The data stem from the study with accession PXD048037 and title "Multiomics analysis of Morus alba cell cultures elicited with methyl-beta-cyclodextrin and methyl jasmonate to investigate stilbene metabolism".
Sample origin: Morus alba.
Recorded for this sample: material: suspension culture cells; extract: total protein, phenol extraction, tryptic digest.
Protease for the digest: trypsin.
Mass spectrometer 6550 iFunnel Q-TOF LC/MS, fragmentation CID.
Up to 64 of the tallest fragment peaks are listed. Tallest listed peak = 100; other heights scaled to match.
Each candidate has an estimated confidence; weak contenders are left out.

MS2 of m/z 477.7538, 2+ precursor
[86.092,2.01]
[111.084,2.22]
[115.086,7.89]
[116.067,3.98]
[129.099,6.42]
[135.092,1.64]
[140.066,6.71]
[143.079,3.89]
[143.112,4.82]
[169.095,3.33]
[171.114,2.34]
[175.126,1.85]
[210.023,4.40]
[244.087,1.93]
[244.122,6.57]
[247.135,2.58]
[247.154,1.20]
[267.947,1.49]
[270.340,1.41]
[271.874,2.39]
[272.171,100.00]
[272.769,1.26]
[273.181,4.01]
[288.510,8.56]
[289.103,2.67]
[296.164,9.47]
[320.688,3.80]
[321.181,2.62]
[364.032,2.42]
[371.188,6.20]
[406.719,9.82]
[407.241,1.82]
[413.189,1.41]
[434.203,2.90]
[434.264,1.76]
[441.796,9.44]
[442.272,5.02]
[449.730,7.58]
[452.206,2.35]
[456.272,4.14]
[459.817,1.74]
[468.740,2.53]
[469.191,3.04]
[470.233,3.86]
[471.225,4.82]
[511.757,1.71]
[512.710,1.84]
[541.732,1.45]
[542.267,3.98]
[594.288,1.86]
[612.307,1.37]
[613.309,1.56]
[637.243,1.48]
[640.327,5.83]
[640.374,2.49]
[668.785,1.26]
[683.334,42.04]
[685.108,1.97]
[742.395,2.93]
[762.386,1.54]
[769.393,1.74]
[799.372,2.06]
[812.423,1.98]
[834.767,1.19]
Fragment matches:
ion	m/z
y2	272.171
y4	442.272
y6	640.374
y6(2+)	320.688
y8	812.423
y8(2+)	406.719
b2	143.079
b7	612.307
b8	683.334
b7-H2O	594.288
b9-H2O	762.386
a2	115.086
p-H2O(2+)	468.740
internal AP	169.095
Proposed peptide: AAN(+0.98)GPTVAPR
Probability correct: 0.75
Precursor neutral mass: 953.493 Da